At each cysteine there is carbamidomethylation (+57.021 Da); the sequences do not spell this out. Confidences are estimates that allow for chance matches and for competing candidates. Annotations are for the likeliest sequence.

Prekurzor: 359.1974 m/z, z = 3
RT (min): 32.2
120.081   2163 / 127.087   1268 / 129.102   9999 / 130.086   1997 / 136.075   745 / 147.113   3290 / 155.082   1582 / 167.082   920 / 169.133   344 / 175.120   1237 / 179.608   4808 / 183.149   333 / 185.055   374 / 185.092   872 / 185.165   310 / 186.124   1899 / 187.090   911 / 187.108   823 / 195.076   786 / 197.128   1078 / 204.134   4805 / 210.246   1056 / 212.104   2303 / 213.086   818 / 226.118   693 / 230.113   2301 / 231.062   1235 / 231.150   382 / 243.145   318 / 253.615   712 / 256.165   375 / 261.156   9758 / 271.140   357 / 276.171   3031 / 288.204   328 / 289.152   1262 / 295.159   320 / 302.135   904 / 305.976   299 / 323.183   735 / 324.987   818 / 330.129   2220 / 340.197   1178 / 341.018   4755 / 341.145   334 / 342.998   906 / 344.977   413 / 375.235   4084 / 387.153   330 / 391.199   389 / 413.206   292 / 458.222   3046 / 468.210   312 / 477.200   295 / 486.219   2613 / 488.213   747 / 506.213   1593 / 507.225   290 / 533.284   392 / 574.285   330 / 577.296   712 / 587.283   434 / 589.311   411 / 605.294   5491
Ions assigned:
147.113	y1+
204.134	y2+
261.156	y3+
179.608	y4++
276.171	b2+
391.199	b3+
253.615	b4++
605.294	b5+
129.102	y1-H2O+
130.086	y1-NH3+
186.124	y2-H2O+
187.108	y2-NH3+
243.145	y3-H2O+
340.197	y4-H2O+
488.213	b4-H2O+
587.283	b5-H2O+
577.296	a5+
212.104	int(PGG)
330.129	int(DDV)
458.222	int(KDDV)
120.081	imm(F)
Assignment: FKDDVIPGGK [0.99]
Elemental formula: C49H78N12O15
Intensity explained: 60%
Precursor neutral mass: 1074.570 Da

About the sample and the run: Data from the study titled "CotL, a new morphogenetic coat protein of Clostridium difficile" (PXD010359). Taxon: Clostridioides difficile 630. Proteins were digested with trypsin. Spectra were recorded on Q Exactive HF using HCD fragmentation.